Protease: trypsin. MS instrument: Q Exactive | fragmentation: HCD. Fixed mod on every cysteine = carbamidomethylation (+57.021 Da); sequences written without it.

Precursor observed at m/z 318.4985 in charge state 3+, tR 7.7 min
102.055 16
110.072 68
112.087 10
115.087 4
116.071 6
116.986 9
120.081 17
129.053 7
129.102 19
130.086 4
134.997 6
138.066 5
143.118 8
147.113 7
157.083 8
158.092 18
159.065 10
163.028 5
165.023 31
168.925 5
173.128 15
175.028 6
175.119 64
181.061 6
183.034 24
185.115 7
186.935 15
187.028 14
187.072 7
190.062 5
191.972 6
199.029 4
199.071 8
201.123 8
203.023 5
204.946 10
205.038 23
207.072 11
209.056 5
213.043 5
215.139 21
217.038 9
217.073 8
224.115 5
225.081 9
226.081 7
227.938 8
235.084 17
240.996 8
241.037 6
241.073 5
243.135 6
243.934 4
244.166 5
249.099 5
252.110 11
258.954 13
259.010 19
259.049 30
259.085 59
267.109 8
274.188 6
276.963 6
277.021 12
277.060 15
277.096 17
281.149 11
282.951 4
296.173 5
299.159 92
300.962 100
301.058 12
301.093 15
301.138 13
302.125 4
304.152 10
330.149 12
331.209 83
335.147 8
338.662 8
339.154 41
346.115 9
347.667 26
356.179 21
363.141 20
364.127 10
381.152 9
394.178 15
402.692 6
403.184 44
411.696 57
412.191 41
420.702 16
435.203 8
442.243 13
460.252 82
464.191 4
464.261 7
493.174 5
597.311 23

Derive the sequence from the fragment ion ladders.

The precursor ion (m/z 318.4985, charge 3+) has a neutral mass of 952.474 Da.

y series (read from the C-terminus; start 19.018, water plus a proton):
y1 175.119: +156.101 = R
y2 274.188: +99.069 = V
y3 331.209: +57.021 = G
y4 460.252: +129.043 = E
y5 597.311: +137.059 = H
Last y ion to MH+: 356.17 = residues not identified by this step

From these steps alone: [gap 356.17]HEGVR.

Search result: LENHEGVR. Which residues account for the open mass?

356.17 = LEN (calculated 356.170)
Its calculated mass is 952.473 Da, and the precursor gives 952.474.

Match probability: 99%
Fragment ions:
y1: 175.119
y2: 274.188
y3: 331.209
y4: 460.252
y5: 597.311
y5++: 299.159
y6++: 356.179
y7++: 420.702
b2: 243.135
y1-NH3: 158.092
y4-H2O: 442.243
y6-NH3++: 347.667
y7-H2O++: 411.696
y7-NH3++: 412.191
a2: 215.139
int. ENH-H2O: 363.141
int. ENH: 381.152
Imm-E: 102.055
Imm-H: 110.072
Imm-R-NH3: 112.087